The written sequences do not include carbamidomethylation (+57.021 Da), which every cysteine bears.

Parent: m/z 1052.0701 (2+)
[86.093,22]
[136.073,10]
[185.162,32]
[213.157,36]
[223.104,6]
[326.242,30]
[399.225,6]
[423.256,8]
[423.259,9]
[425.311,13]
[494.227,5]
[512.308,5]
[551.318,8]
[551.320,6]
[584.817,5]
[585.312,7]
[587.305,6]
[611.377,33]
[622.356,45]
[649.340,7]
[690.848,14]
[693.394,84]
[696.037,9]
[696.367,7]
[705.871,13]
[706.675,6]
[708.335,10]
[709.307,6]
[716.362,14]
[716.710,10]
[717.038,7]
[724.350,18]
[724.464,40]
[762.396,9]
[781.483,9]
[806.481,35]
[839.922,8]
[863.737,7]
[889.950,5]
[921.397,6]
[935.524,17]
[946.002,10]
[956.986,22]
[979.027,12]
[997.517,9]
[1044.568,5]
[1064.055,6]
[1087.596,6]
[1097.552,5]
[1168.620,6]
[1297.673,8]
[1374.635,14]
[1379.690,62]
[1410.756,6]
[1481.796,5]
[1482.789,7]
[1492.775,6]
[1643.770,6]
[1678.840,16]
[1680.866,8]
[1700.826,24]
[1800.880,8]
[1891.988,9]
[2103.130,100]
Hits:
1) IVLVGEIGGSNEELAAQYIK, 99%
Elemental formula: C94H155N23O31
Theoretical neutral mass: 2102.1259 Da
Explained intensity: 65%
Backbone bonds with an ion: 12 of 19
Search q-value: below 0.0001
Protein match: Succinate--CoA ligase [ADP-forming] subunit alpha (sucD, A0A1N5VFX6)
Location: 204-223
Organism: Cuniculiplasma divulgatum
What each peak is: 2103.130 (prec) | 693.394 (y6) | 1379.690 (y13) | 622.356 (y5) | 724.464 (b7) | 213.157 (b2) | 806.481 (y7) | 611.377 (b6) | 185.162 (a2) | 326.242 (b3) | 935.524 (y8) | 1678.840 (y16) | 425.311 (b4) | 946.002 (y18^2) | 136.073 (Imm-Y) | 423.259 (y3) | 781.483 (b8) | 1297.673 (b13) | 1680.866 (b17) | 839.922 (y16^2) | 1482.789 (b15+i) | 551.320 (y4) | 1410.756 (b14) | 1168.620 (b12) | 1492.775 (y14) | 399.225 (int(LVGE)) | 1481.796 (b15)

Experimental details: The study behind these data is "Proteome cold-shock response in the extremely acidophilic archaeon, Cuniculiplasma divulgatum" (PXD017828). Derived from Cuniculiplasma divulgatum. The sample: strain: S5 (JCM 30642T); material: cells; medium: modified DSMZ medium 88. Digested with trypsin.